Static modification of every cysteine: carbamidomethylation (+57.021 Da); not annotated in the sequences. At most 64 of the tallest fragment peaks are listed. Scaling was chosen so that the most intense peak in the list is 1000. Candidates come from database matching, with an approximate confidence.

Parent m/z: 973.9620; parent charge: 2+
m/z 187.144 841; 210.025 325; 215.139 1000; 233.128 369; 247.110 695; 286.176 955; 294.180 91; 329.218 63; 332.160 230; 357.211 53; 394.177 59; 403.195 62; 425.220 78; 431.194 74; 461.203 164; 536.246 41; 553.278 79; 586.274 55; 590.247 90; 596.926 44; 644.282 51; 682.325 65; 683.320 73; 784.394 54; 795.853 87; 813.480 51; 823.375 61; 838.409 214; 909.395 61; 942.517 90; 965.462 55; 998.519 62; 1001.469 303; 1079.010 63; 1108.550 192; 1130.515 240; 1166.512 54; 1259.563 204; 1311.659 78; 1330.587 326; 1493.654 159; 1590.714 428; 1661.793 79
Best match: TLAAPYAEEYK(fo)EQMFK (90%)
Theoretical neutral mass: 1945.9132 Da | Mass error: -1.9 ppm | Cleavages seen: 13 of 15 | Measured neutral mass: 1945.909 Da | Order not fixed by the main ion series: T1-L2, F15-K16
Assignments:
m/z 187.144 841 a2; 210.025 325 unknown; 215.139 1000 b2; 233.128 369 unknown; 247.110 695 unknown; 286.176 955 b3; 294.180 91 y2; 329.218 63 a4; 332.160 230 internal APY; 357.211 53 b4; 394.177 59 unknown; 403.195 62 internal AAPY; 425.220 78 y3; 431.194 74 unknown; 461.203 164 internal PYAE; 536.246 41 y4-NH3; 553.278 79 y4; 586.274 55 unknown; 590.247 90 internal PYAEE; 596.926 44 unknown; 644.282 51 unknown; 682.325 65 y5; 683.320 73 unknown; 784.394 54 unknown; 795.853 87 y12++; 813.480 51 unknown; 823.375 61 unknown; 838.409 214 y6; 909.395 61 unknown; 942.517 90 unknown; 965.462 55 unknown; 998.519 62 unknown; 1001.469 303 y7; 1079.010 63 unknown; 1108.550 192 unknown; 1130.515 240 y8; 1166.512 54 unknown; 1259.563 204 y9; 1311.659 78 unknown; 1330.587 326 y10; 1493.654 159 y11; 1590.714 428 y12; 1661.793 79 unknown

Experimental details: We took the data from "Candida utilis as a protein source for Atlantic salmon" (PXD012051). The sample was sourced from Salmo salar. Proteins were subjected to digestion with trypsin. The data come from Q Exactive.